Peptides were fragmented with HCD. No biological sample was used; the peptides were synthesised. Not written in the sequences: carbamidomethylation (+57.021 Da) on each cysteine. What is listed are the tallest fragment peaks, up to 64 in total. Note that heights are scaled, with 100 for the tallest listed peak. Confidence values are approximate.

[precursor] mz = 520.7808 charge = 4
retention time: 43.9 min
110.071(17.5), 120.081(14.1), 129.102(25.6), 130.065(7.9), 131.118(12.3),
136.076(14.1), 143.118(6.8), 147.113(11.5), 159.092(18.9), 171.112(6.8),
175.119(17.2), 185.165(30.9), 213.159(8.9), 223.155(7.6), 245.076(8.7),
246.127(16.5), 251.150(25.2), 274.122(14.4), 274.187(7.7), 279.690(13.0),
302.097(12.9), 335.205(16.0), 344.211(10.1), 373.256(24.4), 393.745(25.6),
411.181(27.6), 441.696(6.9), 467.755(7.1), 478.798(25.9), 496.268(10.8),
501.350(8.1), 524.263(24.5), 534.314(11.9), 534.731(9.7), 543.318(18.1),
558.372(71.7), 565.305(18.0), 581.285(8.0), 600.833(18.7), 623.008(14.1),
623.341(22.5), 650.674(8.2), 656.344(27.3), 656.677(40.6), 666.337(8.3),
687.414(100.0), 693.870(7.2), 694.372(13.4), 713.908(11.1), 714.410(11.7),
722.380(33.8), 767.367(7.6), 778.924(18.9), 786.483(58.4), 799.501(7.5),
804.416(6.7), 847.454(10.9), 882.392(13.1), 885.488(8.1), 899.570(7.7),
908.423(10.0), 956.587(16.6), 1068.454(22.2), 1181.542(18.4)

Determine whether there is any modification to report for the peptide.
The answer is no.

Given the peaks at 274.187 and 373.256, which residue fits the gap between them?
The interval measures 99.069 and matches valine (V), residue mass 99.068.

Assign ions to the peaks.
175.119 (y1) | 274.187 (y2) | 373.256 (y3) | 501.350 (y4) | 558.372 (y5) | 279.690 (y5^2+) | 687.414 (y6) | 344.211 (y6^2+) | 786.483 (y7) | 393.745 (y7^2+) | 899.570 (y8) | 956.587 (y9) | 478.798 (y9^2+) | 543.318 (y10^2+) | 600.833 (y11^2+) | 693.870 (y12^2+) | 722.380 (y13^2+) | 778.924 (y14^2+) | 847.454 (y15^2+) | 565.305 (y15^3+) | 656.344 (y17^3+) | 274.122 (b2) | 524.263 (b4) | 694.372 (b6) | 1181.542 (b10) | 335.205 (y6-H2O^2+) | 534.314 (y10-H2O^2+) | 246.127 (a2) | 496.268 (a4) | 143.118 (LG-CO internal) | 171.112 (LG internal) | 185.165 (LV-CO internal) | 213.159 (LV internal) | 223.155 (LH-CO internal) | 245.076 (DE internal) | 251.150 (LH internal) | 302.097 (DEG internal) | 411.181 (CLH internal) | 110.071 (immonium H) | 159.092 (immonium W) | 656.677 (y17^3+ M+1)

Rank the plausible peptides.
1. ICLHLGWDEGLVEGKVVR (0.99)

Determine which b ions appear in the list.
b2, b4, b6 and b10.

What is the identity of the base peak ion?
It is y6 at m/z 687.414: the last 6 residues (EGKVVR), charge 1+.